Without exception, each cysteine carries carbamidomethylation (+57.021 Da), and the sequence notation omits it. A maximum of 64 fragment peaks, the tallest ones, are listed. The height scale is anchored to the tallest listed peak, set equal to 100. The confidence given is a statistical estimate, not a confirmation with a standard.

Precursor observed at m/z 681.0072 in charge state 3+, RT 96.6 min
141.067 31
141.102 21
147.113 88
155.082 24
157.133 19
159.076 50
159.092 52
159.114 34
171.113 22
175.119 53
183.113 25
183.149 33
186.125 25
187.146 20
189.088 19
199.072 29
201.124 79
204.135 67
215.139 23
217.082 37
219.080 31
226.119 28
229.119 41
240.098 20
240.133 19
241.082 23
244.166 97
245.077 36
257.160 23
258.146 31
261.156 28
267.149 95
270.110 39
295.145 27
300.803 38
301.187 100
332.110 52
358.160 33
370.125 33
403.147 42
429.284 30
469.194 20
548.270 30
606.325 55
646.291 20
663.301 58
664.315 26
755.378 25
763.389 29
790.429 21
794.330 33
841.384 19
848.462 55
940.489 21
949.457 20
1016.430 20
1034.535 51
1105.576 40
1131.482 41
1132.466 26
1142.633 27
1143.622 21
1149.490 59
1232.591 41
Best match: ASEDIYSGLAWYQQKPGK
Chance of being right: 0.99
Monoisotopic mass: 2039.9953 Da | Precursor error: +2.2 ppm | Matched intensity: 35% | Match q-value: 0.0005 | Source protein: Ig-like domain-containing protein (A0ABK0LQN3) | Position in protein: 31-48
Labelled peaks:
ion	m/z
y1	147.11
y2	204.14
y3	301.19
y4	429.28
y7	848.46
y8	1034.54
y9	1105.58
y13++	763.39
b2	159.08
b4	403.15
y2-H2O	186.13
b2-H2O	141.07
b3-H2O	270.11
internal SGL-H2O	240.13
internal SGL	258.15
internal SED	332.11
internal EDI	358.16
imm. W	159.09

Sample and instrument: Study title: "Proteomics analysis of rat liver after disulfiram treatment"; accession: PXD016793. The sample is from Rattus norvegicus. Recorded for this sample: strain: Sprague-Dawley; material: liver; treatment: disulfiram; dose: 100 mg/kg body weight; medium: standard diet; time: 12 weeks. Proteins were subjected to digestion with trypsin. How were the spectra acquired? On Q Exactive, using HCD.